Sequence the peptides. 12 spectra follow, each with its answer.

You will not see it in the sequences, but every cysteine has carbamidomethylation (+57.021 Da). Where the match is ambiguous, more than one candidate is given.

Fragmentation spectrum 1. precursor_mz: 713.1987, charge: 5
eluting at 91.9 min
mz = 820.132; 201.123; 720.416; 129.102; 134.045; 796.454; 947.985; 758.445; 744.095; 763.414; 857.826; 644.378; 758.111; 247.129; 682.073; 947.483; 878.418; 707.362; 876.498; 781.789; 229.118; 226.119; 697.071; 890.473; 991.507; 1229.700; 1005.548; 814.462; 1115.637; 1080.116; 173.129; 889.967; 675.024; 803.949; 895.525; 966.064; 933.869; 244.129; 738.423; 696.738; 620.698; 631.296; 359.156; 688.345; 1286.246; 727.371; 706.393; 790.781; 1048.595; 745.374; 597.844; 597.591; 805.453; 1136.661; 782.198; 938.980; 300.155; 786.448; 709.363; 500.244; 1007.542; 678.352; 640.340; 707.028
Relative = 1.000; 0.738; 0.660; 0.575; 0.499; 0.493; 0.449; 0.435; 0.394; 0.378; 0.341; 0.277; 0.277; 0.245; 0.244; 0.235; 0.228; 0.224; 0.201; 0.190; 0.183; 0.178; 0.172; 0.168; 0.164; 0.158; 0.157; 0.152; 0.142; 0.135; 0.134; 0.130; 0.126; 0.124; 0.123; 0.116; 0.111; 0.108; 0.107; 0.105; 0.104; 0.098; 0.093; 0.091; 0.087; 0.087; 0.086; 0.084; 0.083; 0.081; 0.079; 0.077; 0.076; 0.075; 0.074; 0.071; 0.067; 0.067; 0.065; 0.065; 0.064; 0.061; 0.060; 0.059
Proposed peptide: DIPSHKAKSVRKKLEIEQALDAILNKNTSSID
Conf.: probable
Bond coverage: 11 of 31
Peak assignments: 134.045 -> y1 | 201.123 -> a2 | 229.118 -> b2 | 247.129 -> y2 | 300.155 -> int(ALD) | 678.352 -> b6 | 696.738 -> b18^3 | 697.071 -> b18^3 M+1 | 720.416 -> b19^3 | 758.111 -> b20^3 | 758.445 -> b20^3 M+1 | 796.454 -> b21^3 | 820.132 -> b22^3 | 857.826 -> b23^3 | 878.418 -> y8 | 895.525 -> b24^3 | 991.507 -> y9 | 1080.116 -> b19^2 | 1136.661 -> b20^2 | 1229.700 -> b22^2 | 1286.246 -> b23^2

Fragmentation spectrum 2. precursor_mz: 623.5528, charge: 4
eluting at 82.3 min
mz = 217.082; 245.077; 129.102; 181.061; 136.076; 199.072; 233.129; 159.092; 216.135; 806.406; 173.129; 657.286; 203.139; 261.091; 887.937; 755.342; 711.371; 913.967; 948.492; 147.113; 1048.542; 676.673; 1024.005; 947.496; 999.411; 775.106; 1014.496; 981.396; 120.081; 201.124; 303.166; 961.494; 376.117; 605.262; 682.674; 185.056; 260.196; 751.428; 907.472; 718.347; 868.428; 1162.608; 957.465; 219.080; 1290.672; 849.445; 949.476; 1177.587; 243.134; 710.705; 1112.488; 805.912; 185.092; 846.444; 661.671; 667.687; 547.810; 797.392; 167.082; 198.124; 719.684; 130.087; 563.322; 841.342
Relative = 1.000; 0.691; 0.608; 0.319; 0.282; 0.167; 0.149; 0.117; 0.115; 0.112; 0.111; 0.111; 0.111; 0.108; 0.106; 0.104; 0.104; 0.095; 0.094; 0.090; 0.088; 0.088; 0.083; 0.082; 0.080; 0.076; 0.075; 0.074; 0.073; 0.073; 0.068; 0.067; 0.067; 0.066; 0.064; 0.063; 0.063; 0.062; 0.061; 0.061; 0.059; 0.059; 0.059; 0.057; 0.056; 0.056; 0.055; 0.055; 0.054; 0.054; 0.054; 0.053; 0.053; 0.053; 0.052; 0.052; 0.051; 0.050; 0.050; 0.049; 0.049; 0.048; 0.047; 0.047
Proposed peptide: DEMSSKYSALETTKIKEMESIA
Conf.: probable
Bond coverage: 7 of 21
Peak assignments: 136.076 -> immonium Y | 203.139 -> y2 | 217.082 -> a2 | 245.077 -> b2 | 303.166 -> int(SSK) | 376.117 -> b3 | 841.342 -> b7 | 907.472 -> y16^2 | 981.396 -> b9-H2O | 999.411 -> b9 | 1112.488 -> b10

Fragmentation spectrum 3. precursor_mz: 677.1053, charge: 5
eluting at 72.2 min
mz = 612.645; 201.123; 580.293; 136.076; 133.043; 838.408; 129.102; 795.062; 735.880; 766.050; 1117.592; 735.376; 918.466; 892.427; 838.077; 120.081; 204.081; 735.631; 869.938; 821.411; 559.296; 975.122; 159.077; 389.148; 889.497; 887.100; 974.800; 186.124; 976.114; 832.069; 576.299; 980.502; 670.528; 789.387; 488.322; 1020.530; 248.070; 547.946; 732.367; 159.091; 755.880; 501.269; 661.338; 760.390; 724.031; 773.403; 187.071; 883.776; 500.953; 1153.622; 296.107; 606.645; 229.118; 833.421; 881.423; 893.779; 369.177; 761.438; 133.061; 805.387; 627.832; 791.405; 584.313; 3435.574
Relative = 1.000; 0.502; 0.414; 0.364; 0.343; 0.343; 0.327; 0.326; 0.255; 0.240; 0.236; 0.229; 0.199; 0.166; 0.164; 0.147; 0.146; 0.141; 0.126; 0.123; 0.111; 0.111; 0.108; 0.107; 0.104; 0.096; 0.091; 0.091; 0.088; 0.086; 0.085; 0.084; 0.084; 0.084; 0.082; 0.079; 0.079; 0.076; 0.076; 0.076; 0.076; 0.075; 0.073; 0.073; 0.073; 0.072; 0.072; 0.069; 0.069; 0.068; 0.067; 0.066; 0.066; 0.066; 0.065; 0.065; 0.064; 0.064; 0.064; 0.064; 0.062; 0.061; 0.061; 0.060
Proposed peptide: DLCASCYESGATTTRHTTDHPMQCILTRV
Conf.: probable
Bond coverage: 13 of 28
Peak assignments: 133.043 -> immonium C(cam) | 136.076 -> immonium Y | 201.123 -> a2 | 229.118 -> b2 | 389.148 -> b3 | 488.322 -> y4 | 559.296 -> y9^2 | 627.832 -> y10^2 | 761.438 -> y6 | 766.050 -> y20^3 | 795.062 -> y21^3 | 838.077 -> y22^3 | 838.408 -> y22^3 M+1 | 889.497 -> y7 | 892.427 -> y23^3 | 974.800 -> y25^3 | 1020.530 -> y8 | 1117.592 -> y9

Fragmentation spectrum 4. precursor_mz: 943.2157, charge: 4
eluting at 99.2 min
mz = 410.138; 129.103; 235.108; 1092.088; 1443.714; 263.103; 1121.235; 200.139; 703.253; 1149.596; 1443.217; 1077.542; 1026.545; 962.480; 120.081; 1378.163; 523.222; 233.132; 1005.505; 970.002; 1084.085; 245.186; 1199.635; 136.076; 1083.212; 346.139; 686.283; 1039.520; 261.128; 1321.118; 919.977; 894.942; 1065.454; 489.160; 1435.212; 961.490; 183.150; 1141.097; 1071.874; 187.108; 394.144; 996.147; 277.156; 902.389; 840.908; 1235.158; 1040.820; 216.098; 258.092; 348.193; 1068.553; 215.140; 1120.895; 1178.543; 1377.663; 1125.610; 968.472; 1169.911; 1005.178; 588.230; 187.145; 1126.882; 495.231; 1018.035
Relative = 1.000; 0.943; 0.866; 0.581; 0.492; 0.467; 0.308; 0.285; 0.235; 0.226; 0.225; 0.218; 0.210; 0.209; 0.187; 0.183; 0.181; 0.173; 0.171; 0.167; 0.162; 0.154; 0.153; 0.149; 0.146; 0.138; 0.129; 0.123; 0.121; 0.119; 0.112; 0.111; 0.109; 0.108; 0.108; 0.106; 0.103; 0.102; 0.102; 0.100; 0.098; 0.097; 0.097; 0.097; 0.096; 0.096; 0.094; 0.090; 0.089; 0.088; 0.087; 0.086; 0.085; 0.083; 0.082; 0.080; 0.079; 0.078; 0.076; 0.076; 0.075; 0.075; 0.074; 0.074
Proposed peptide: DFM[+15.9949]LYAKPCCAVDPIENEEDRKKAVSNINTLL
Conf.: probable
Bond coverage: 9 of 31
Peak assignments: 120.081 -> immonium F | 136.076 -> immonium Y | 187.108 -> int(VS) | 187.145 -> int(TL-CO) | 200.139 -> int(AK) | 215.140 -> int(TL) | 216.098 -> int(NT) | 233.132 -> int(M[+15.9949]L-CO) | 235.108 -> a2 | 245.186 -> y2 | 258.092 -> int(PC) | 261.128 -> int(M[+15.9949]L) | 263.103 -> b2 | 277.156 -> int(LY) | 346.139 -> b3-CH4SO | 348.193 -> int(LYA) | 410.138 -> b3 | 489.160 -> int(PCCA) | 495.231 -> a4 | 523.222 -> b4 | 588.230 -> int(PCCAV) | 686.283 -> b5 | 703.253 -> int(PCCAVD) | 962.480 -> y25^3 | 1005.178 -> y26^3 | 1005.505 -> y26^3 M+1 | 1083.212 -> y28^3 | 1092.088 -> y19^2 | 1120.895 -> y29^3 | 1121.235 -> y29^3 M+1 | 1141.097 -> y20-NH3^2 | 1149.596 -> y20^2 | 1169.911 -> y30^3 | 1443.217 -> y25^2 | 1443.714 -> y25^2 M+1

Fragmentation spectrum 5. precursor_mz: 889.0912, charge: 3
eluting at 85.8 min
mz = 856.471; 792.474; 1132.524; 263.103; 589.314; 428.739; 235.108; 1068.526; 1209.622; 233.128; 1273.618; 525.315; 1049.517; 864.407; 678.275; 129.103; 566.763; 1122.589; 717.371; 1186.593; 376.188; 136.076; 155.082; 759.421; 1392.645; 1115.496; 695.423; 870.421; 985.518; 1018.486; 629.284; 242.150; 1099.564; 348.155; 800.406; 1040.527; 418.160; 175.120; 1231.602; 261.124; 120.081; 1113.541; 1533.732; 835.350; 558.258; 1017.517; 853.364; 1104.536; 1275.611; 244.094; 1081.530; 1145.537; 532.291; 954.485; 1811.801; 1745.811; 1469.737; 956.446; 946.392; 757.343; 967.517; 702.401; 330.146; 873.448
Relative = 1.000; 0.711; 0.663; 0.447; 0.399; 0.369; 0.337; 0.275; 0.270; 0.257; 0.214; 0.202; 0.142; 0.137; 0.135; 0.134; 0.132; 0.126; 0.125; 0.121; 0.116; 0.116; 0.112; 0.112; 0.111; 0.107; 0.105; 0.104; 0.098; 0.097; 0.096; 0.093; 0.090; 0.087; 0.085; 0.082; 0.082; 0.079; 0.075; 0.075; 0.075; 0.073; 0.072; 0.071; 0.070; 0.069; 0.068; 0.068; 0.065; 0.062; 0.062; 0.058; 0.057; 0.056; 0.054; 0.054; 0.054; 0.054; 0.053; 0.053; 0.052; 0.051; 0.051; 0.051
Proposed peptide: DFLQGRM[+15.9949]PGNPYSSNEPGIGPLM[+15.9949]R
Conf.: secure
Bond coverage: 17 of 23
Peak assignments: 120.081 -> immonium F | 136.076 -> immonium Y | 155.082 -> int(PG) | 175.120 -> y1 | 233.128 -> int(PY-CO) | 235.108 -> a2 | 242.150 -> int(LQ) | 244.094 -> int(NE) | 261.124 -> int(PY) | 263.103 -> b2 | 330.146 -> int(PYS-H2O) | 348.155 -> int(PYS) | 376.188 -> b3 | 418.160 -> int(SSNE) | 428.739 -> y8^2 | 525.315 -> y5-CH4SO | 532.291 -> y4 | 558.258 -> b10-NH3^2 | 566.763 -> b10^2 | 589.314 -> y5 | 678.275 -> int(PYSSNE) | 695.423 -> y7-CH4SO | 702.401 -> y6 | 717.371 -> b6 | 759.421 -> y7 | 792.474 -> y8-CH4SO | 800.406 -> b7-CH4SO | 856.471 -> y8 | 864.407 -> b7 | 954.485 -> b9-CH4SO | 967.517 -> y9-H2O | 985.518 -> y9 | 1018.486 -> b9 | 1068.526 -> b10-CH4SO | 1099.564 -> y10 | 1104.536 -> a10 | 1113.541 -> y21-CH4SO^2 | 1115.496 -> b10-NH3 | 1122.589 -> y11-CH4SO | 1132.524 -> b10 | 1145.537 -> y21^2 | 1186.593 -> y11 | 1209.622 -> y12-CH4SO | 1273.618 -> y12 | 1275.611 -> y23^2 | 1392.645 -> b12 | 1469.737 -> y14-CH4SO | 1533.732 -> y14

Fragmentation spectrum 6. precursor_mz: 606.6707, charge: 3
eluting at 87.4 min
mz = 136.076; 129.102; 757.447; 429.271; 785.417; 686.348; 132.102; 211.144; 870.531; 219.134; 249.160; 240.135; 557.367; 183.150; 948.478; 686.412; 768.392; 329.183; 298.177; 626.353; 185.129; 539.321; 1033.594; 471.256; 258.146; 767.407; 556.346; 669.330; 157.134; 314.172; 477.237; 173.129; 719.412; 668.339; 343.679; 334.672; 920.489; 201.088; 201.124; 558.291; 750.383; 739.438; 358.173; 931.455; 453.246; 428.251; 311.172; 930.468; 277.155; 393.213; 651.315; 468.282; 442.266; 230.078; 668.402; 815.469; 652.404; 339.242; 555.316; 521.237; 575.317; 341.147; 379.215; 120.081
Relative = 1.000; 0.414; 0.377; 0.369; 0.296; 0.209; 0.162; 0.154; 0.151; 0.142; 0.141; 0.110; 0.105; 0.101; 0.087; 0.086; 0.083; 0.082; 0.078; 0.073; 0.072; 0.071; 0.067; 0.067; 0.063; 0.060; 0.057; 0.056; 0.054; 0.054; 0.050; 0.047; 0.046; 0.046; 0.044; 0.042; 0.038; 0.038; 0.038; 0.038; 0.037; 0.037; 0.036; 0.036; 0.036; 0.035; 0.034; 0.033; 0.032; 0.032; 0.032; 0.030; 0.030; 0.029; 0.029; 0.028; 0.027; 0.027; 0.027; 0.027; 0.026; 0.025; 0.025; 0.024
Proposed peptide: DNKLSQVYIAEKPLSI
Conf.: secure
Bond coverage: 13 of 15
Peak assignments: 132.102 -> y1 | 136.076 -> immonium Y | 157.134 -> int(IA-CO) | 183.150 -> int(PL-CO) | 185.129 -> int(IA) | 201.088 -> int(AE) | 201.124 -> y2-H2O | 211.144 -> int(PL) | 219.134 -> y2 | 230.078 -> b2 | 240.135 -> int(EK-H2O) | 249.160 -> int(YI-CO) | 258.146 -> int(EK) | 277.155 -> int(YI) | 298.177 -> int(PLS) | 311.172 -> int(LSQ-H2O) | 314.172 -> int(IAE) | 329.183 -> int(LSQ) | 334.672 -> b6-H2O^2 | 339.242 -> int(KPL) | 341.147 -> b3-NH3 | 343.679 -> b6^2 | 358.173 -> b3 | 393.213 -> b7^2 | 428.251 -> int(LSQV) | 429.271 -> y4 | 442.266 -> int(IAEK) | 453.246 -> b4-H2O | 468.282 -> int(EKPL) | 471.256 -> b4 | 477.237 -> int(YIAE) | 557.367 -> y5 | 558.291 -> b5 | 668.339 -> b6-H2O | 668.402 -> y6-H2O | 686.348 -> b6 | 686.412 -> y6 | 739.438 -> y7-H2O | 757.447 -> y7 | 767.407 -> b7-H2O | 768.392 -> b7-NH3 | 785.417 -> b7 | 870.531 -> y8 | 920.489 -> a8 | 930.468 -> b8-H2O | 931.455 -> b8-NH3 | 948.478 -> b8 | 1033.594 -> y9

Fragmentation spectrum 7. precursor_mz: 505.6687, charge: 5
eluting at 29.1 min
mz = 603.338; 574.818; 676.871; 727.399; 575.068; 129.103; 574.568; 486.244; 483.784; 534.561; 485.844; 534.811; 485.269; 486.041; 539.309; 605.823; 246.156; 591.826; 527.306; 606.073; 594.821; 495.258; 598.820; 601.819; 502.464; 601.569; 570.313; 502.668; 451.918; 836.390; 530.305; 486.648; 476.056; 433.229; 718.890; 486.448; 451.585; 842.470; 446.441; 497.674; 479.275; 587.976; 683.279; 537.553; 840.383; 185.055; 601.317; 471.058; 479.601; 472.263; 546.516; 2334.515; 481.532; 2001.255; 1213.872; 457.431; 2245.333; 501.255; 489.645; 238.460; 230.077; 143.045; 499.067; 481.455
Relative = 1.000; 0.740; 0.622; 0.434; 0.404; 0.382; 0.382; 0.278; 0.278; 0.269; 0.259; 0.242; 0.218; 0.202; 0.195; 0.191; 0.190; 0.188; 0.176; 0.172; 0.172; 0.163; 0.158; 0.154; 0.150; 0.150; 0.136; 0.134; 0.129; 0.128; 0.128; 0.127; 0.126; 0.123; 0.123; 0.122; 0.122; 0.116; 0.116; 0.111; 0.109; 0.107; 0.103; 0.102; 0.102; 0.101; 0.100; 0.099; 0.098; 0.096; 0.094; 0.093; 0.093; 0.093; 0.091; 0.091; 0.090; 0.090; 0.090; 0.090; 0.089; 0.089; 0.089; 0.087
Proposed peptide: DNCNVRIAKTFGASKRKNTTRS
Conf.: probable
Bond coverage: 5 of 21
Peak assignments: 230.077 -> b2 | 451.585 -> y12^3 | 451.918 -> y12^3 M+1 | 485.269 -> y13^3 | 530.305 -> y9-H2O^2 | 539.309 -> y9^2 | 594.821 -> y11-NH3^2 | 603.338 -> y11^2 | 676.871 -> y12^2 | 718.890 -> y13-NH3^2 | 727.399 -> y13^2

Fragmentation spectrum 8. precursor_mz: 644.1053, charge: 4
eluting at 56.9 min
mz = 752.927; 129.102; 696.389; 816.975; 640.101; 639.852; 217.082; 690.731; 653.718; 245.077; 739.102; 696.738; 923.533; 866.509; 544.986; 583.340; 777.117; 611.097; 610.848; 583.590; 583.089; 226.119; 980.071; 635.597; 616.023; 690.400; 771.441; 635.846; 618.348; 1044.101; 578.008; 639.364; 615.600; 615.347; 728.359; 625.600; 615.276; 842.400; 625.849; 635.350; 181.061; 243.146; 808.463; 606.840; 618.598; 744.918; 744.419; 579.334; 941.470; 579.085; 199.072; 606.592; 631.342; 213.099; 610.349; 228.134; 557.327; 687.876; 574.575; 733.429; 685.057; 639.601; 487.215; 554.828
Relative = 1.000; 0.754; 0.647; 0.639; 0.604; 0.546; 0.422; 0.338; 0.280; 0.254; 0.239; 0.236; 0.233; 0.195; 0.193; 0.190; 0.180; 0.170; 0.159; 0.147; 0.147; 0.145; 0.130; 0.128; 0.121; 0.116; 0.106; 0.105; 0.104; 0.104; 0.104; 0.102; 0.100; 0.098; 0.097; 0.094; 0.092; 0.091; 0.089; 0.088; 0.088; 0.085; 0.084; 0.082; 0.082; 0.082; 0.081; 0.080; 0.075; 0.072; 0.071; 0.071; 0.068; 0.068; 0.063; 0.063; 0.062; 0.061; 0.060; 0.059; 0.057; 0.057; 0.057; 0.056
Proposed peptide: DENKQLNVKLNNGRVANLRIAHG
Conf.: secure
Bond coverage: 12 of 22
Peak assignments: 213.099 -> y2 | 217.082 -> a2 | 228.134 -> int(LN) | 243.146 -> int(NK) | 245.077 -> b2 | 487.215 -> b4 | 544.986 -> y15^3 | 578.008 -> y16^3 | 583.089 -> y21^4 | 583.340 -> y21^4 M+1 | 583.590 -> y21^4 M+2 | 615.276 -> b5 | 615.347 -> y22^4 | 615.600 -> y22^4 M+1 | 616.023 -> y17^3 | 639.364 -> y12^2 | 639.601 -> prec-H2O^4 | 639.852 -> prec-NH3^4 | 640.101 -> prec-NH3^4 M+1 | 653.718 -> y18^3 | 687.876 -> y13-NH3^2 | 696.389 -> y13^2 | 728.359 -> b6 | 739.102 -> y20^3 | 744.419 -> y14-NH3^2 | 744.918 -> y14-NH3^2 M+1 | 752.927 -> y14^2 | 777.117 -> y21^3 | 808.463 -> y15-NH3^2 | 816.975 -> y15^2 | 842.400 -> b7 | 866.509 -> y16^2 | 923.533 -> y17^2 | 941.470 -> b8 | 980.071 -> y18^2 | 1044.101 -> y19^2

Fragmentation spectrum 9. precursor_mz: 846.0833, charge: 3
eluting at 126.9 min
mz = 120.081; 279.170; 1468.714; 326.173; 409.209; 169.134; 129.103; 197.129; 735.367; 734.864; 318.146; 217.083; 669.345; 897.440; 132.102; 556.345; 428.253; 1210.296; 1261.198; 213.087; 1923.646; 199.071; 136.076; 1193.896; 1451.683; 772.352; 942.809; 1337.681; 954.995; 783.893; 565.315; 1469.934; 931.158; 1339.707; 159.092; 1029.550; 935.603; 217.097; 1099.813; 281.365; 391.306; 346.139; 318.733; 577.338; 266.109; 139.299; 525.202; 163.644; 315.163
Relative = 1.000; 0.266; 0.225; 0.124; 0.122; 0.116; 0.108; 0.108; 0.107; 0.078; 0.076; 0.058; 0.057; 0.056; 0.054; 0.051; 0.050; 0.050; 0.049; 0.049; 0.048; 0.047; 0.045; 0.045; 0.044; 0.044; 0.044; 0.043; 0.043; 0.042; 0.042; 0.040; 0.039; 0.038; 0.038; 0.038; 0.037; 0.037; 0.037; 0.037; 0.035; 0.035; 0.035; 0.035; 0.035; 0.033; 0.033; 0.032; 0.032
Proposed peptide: DKALKTFQEEFMPVETFSEFL
Conf.: probable
Bond coverage: 8 of 20
Peak assignments: 120.081 -> immonium F | 132.102 -> y1 | 169.134 -> int(PV-CO) | 197.129 -> int(PV) | 199.071 -> int(SE-H2O) | 217.083 -> int(SE) | 279.170 -> y2 | 315.163 -> b3 | 326.173 -> int(PVE) | 428.253 -> b4 | 556.345 -> b5 | 669.345 -> b11^2 | 734.864 -> b12^2 | 735.367 -> b12^2 M+1 | 897.440 -> b15^2 | 1337.681 -> b11 | 1451.683 -> b12-NH3 | 1468.714 -> b12

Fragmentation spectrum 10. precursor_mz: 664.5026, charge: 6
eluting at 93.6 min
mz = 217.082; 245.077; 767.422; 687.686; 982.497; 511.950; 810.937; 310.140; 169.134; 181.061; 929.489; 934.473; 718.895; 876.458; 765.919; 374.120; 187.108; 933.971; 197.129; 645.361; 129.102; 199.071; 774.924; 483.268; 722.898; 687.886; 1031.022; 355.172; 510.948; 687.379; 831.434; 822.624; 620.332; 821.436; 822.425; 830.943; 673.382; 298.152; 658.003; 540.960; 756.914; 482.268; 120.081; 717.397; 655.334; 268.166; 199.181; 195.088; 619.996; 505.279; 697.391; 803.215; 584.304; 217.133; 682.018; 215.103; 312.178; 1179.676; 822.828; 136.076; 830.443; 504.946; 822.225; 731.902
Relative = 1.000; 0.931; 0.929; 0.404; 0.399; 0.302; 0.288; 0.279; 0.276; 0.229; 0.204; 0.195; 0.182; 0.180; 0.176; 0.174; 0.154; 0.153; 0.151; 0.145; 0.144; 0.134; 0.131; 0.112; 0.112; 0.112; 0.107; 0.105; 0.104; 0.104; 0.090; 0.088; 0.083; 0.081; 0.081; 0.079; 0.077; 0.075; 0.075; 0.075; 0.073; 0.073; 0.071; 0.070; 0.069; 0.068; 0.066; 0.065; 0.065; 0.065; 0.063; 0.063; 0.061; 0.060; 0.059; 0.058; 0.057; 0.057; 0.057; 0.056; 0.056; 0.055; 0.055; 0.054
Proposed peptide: DEEPVATSQLLKPHTTSSPPDMSPFFLRQYVKGHAA
Conf.: probable
Bond coverage: 13 of 35
Peak assignments: 120.081 -> immonium F | 136.076 -> immonium Y | 169.134 -> int(PV-CO) | 195.088 -> int(GH) | 197.129 -> int(PV) | 217.082 -> a2 | 245.077 -> b2 | 268.166 -> int(PVA) | 298.152 -> y3 | 310.140 -> int(PPD) | 355.172 -> y4 | 374.120 -> b3 | 483.268 -> y5 | 505.279 -> int(PFFL) | 511.950 -> y13^3 | 540.960 -> y14^3 | 584.304 -> int(PVATSQ) | 645.361 -> y11^2 | 655.334 -> y17^3 | 687.686 -> y18^3 | 718.895 -> y12^2 | 767.422 -> y13^2 | 810.937 -> y14^2 | 876.458 -> y15^2 | 933.971 -> y16^2 | 934.473 -> y16^2 M+1 | 982.497 -> y17^2 | 1031.022 -> y18^2

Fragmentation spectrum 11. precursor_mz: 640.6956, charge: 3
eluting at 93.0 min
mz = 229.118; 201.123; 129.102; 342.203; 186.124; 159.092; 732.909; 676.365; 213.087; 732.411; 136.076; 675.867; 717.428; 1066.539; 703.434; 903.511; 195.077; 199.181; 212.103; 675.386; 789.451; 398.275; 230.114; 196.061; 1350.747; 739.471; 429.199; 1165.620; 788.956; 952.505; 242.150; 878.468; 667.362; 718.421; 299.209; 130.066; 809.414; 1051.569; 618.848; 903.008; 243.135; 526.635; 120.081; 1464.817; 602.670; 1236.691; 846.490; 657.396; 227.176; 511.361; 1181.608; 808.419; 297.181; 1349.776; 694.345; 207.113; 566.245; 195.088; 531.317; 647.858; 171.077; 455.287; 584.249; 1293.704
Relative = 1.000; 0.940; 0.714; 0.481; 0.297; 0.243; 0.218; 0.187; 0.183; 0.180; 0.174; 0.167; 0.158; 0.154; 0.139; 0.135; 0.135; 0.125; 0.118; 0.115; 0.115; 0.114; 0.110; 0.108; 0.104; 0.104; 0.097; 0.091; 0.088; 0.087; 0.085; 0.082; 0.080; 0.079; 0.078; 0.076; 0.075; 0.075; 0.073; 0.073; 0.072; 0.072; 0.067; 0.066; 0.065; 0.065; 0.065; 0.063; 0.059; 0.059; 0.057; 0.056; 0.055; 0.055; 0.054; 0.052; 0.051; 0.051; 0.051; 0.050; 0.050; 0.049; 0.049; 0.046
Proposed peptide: DLIIGKVSTALKGHWANP
Conf.: probable
Bond coverage: 8 of 17
Peak assignments: 159.092 -> immonium W | 201.123 -> a2 | 212.103 -> y2-H2O | 213.087 -> y2-NH3 | 229.118 -> b2 | 230.114 -> y2 | 299.209 -> int(IGK) | 342.203 -> b3 | 398.275 -> int(IGKV) | 455.287 -> b4 | 717.428 -> b14^2 | 739.471 -> b7 | 809.414 -> y7 | 846.490 -> y16^2 | 903.008 -> b17^2 | 903.511 -> b17^2 M+1 | 1181.608 -> y11

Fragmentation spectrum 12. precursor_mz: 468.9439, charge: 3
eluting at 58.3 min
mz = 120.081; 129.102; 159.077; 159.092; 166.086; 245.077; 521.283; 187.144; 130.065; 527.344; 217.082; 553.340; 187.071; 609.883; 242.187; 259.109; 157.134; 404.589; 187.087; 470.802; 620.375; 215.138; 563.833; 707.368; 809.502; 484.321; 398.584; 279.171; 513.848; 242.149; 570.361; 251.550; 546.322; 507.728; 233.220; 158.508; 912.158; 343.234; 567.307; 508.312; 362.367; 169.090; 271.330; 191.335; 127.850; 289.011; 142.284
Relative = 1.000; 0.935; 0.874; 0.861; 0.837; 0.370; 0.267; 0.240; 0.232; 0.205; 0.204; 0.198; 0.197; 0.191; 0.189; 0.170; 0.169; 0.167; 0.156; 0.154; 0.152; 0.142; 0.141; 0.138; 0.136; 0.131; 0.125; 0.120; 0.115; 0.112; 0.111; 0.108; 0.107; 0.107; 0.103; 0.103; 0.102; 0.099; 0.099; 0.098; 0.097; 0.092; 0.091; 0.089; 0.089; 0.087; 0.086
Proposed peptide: DAIKNKNIKTLF
Conf.: probable
Bond coverage: 5 of 11
Peak assignments: 120.081 -> immonium F | 159.077 -> a2 | 166.086 -> y1 | 187.071 -> b2 | 279.171 -> y2 | 343.234 -> int(IKT) | 484.321 -> int(IKNK) | 508.312 -> y4 | 553.340 -> y9^2 | 563.833 -> b10^2 | 609.883 -> y10^2 | 620.375 -> b11^2

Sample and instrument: Digestion: Asp-N. Fragment spectra were generated by HCD and measured on Orbitrap Exploris 480.